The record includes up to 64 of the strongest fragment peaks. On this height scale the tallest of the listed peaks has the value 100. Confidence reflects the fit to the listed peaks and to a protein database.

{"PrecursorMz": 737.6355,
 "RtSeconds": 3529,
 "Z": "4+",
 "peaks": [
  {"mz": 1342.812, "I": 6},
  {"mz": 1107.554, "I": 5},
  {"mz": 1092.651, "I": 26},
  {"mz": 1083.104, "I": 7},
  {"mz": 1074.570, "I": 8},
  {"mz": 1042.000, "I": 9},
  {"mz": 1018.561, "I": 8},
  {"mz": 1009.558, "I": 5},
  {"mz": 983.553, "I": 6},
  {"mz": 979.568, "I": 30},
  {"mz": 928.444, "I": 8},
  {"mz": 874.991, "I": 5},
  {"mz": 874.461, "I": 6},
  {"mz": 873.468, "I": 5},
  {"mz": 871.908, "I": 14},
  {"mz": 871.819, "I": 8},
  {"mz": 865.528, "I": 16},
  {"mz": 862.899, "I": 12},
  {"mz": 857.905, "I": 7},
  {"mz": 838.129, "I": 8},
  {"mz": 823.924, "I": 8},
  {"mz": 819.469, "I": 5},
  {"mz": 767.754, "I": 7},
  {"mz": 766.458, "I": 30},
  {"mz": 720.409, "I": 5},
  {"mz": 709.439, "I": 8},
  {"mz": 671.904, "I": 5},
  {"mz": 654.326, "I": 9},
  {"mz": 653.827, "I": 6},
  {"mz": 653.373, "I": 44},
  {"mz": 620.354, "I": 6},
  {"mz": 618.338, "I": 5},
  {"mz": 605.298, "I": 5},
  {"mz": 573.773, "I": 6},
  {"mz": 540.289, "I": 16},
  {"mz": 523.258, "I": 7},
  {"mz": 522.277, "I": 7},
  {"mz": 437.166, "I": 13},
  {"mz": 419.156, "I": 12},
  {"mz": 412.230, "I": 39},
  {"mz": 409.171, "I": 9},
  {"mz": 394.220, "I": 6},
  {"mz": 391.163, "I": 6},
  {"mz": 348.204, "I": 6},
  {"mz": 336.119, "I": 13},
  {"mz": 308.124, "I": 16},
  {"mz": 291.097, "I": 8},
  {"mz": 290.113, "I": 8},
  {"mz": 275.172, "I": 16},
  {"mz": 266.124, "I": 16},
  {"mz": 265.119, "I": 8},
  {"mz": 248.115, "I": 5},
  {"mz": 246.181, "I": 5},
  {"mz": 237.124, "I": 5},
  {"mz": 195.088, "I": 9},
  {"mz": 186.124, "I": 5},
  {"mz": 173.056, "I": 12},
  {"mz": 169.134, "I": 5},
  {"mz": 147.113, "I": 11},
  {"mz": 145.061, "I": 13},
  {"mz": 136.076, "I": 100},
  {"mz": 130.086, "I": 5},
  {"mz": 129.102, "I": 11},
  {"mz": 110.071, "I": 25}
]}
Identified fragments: 110.071 [H immonium], 129.102 [y1-H2O], 130.086 [y1-NH3], 136.076 [Y immonium], 145.061 [a2], 147.113 [y1], 173.056 [b2], 195.088 [internal GH], 237.124 [internal YT-CO], 265.119 [internal YT], 266.124 [internal HQ], 275.172 [y3], 308.124 [a3], 336.119 [b3], 348.204 [internal PLH], 394.220 [y4-H2O], 409.171 [a4], 412.230 [y4], 419.156 [b4-H2O], 437.166 [b4], 523.258 [y5-NH3], 540.289 [y5], 618.338 [internal PLHQAA], 653.373 [y6], 671.904 [y12²⁺], 766.458 [y7], 767.754 [y21³⁺], 819.469 [y15²⁺], 862.899 [b16-H2O²⁺], 865.528 [y8], 871.908 [b16²⁺], 928.444 [b17²⁺], 979.568 [y9], 1009.558 [y19-H2O²⁺], 1018.561 [y19²⁺], 1042.000 [b19²⁺], 1092.651 [y10]
Candidate: N(deam)GYTPLHQAAQQGHTHIINVLLQHGAK, probability 99%
Modifications: deamidation on N1 | Elemental formula: C130H203N41O38 | Calculated monoisotopic mass: 2946.5213 Da | Error: -2.8 ppm | Explained intensity: 77% | Cleavages seen: 17 of 26 | Source protein: Ankyrin-2 (ANK2, Q01484) | Position in protein: 760-786 | Taxon: Homo sapiens | Observed mass: 2946.513 Da | Residues whose order the peaks leave open: N1-G2, P5-L6, H7-Q8, A9-Q12, G13-T15, G25-A26

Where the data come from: Organism(s): Homo sapiens. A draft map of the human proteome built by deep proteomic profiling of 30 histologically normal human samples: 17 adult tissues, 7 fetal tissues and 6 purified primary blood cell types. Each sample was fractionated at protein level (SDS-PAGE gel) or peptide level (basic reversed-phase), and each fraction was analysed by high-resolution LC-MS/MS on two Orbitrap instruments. Experimental condition: clinical group: histologically normal; time: adult; material: frontal cortex; extract: basic reversed-phase peptide fractionation; method: basic reversed-phase fractionation, LTQ Orbitrap Elite; fraction: 08. The protein sample was treated with trypsin for digestion. Fragmentation: HCD.